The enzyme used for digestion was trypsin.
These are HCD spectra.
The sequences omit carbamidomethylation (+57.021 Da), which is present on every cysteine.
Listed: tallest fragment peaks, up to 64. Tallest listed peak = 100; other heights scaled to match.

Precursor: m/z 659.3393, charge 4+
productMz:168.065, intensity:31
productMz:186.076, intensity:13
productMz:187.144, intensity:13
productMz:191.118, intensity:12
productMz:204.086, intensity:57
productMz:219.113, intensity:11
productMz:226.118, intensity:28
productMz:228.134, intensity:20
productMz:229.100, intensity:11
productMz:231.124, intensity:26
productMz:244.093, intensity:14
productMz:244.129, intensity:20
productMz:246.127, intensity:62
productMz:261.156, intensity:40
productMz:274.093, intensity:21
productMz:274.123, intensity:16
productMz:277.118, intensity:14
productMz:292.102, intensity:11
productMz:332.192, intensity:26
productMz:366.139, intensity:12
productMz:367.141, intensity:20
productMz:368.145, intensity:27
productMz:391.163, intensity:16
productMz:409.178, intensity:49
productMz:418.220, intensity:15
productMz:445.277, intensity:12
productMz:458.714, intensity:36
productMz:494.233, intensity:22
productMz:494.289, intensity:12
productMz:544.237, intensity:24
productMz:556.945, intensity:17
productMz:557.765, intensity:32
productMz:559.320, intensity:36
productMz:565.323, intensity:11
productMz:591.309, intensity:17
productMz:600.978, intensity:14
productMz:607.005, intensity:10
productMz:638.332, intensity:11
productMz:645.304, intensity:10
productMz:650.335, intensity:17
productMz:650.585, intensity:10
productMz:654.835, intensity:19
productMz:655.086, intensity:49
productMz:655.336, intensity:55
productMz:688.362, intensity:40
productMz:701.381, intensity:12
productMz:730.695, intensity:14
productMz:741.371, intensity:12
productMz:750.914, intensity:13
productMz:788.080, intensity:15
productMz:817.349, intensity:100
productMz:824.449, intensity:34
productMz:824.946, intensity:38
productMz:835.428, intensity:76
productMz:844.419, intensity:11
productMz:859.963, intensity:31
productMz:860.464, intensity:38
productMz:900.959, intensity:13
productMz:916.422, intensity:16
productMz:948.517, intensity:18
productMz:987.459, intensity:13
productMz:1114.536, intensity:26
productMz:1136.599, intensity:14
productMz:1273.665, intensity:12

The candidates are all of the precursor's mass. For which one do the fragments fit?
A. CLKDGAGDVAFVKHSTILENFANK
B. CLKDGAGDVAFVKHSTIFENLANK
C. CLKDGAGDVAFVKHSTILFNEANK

B.

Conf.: 0.99
Labelled peaks: b8 (817.35), y7 (835.43), a2 (246.13), precursor-NH3++++ iso1 (655.34), b8++ (409.18), precursor-NH3++++ (655.09), y2 (261.16), y6 (688.36), y15++ iso1 (860.46), y14++ iso1 (824.95), b9++ (458.71), y5 (559.32), y14++ (824.45), y15++ (859.96), y3 (332.19), b10++ (494.23), y2-NH3 (244.13), internal-NL (228.13), precursor-H2O++++ (654.84), y8 (948.52), internal-FEN (391.16), b2 (274.12), b9 (916.42), y7++ (418.22), y10 (1136.60), internal-EN (244.09), b20+++ (730.70), internal-FE (277.12), b10 (987.46), y13++ (750.91), y11 (1273.67), b14-NH3++ (741.37), y4 (445.28), internal-AF-CO (191.12), y12++ (701.38), internal-AF (219.11), b6 (645.30)